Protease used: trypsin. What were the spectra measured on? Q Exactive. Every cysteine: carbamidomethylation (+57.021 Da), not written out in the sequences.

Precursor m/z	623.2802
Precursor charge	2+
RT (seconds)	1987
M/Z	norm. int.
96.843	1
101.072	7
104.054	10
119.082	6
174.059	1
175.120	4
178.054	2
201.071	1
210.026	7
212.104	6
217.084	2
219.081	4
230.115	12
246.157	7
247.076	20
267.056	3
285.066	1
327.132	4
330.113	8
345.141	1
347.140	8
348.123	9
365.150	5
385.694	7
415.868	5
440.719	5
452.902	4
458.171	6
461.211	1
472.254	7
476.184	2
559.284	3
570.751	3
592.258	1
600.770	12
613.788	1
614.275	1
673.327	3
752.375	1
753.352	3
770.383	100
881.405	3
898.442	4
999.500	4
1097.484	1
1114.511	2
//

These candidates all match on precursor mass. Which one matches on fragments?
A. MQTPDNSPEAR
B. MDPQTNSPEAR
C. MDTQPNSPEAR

MDTQPNSPEAR, option C.

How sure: firm
Assignments: 175.120 y1 +R; 246.157 y2 +A; 472.254 y4 +PE; 559.284 y5 +S; 673.327 y6 +N; 770.383 y7 +P; 385.694 y7(2+); 898.442 y8 +Q; 999.500 y9 +T; 1114.511 y10 +D; 247.076 b2 +MD; 348.123 b3 +T; 476.184 b4 +Q; 752.375 y7-18; 753.352 y7-17; 881.405 y8-17; 440.719 y8-18(2+); 1097.484 y10-17; 330.113 b3-18; 458.171 b4-18; 219.081 a2; 614.275 p-18(2+); 212.104 PN internal; 217.084 DT internal; 230.115 TQ internal; 327.132 DTQ-18 internal; 345.141 DTQ internal; 101.072 imm. Q; 104.054 imm. M